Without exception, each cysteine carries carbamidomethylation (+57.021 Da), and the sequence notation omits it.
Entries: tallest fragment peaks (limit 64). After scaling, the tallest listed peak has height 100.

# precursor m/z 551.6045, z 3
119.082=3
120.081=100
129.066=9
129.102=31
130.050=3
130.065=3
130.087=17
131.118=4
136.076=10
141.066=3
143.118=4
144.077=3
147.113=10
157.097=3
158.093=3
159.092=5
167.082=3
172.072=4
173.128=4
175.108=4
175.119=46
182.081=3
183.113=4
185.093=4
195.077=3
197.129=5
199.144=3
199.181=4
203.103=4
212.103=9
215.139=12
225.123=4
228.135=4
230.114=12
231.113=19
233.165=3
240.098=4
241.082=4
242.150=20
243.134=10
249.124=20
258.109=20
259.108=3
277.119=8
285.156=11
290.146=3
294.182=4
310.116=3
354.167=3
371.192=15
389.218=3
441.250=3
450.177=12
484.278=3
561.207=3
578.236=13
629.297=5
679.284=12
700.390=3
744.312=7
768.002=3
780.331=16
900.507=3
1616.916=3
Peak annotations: 175.12: y1 +R; 290.15: y2 +D; 450.18: y3 +C; 578.24: y4 +Q; 679.28: y5 +T; 780.33: y6 +T; 277.12: b2 +EF; 158.09: y1-NH3; 561.21: y4-NH3; 259.11: b2-H2O; 629.30: b5-H2O; 249.12: a2; 175.11: internal-TT-CO; 185.09: internal-TT-H2O; 197.13: internal-LT-H2O; 203.10: internal-TT; 212.10: internal-TQ-H2O; 215.14: internal-LT; 225.12: internal-EL-H2O; 230.11: internal-TQ; 240.10: internal-QE-H2O; 242.15: internal-LQ; 243.13: internal-EL; 258.11: internal-QE; 371.19: internal-LQE; 389.22: internal-FLQ; 484.28: internal-LQEL; 120.08: Imm-F
Putative peptide: EFLQELLTTQCDR
Confidence in the match: 99%
Modified residues: only the fixed ones
Formula: C70H113N19O25S
Calculated monoisotopic mass: 1651.7876 Da
Precursor neutral mass: 1651.792 Da
Stretches of unproven order: E1-F2, L3-L7

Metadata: enzyme=trypsin. Instrument: Q Exactive, HCD.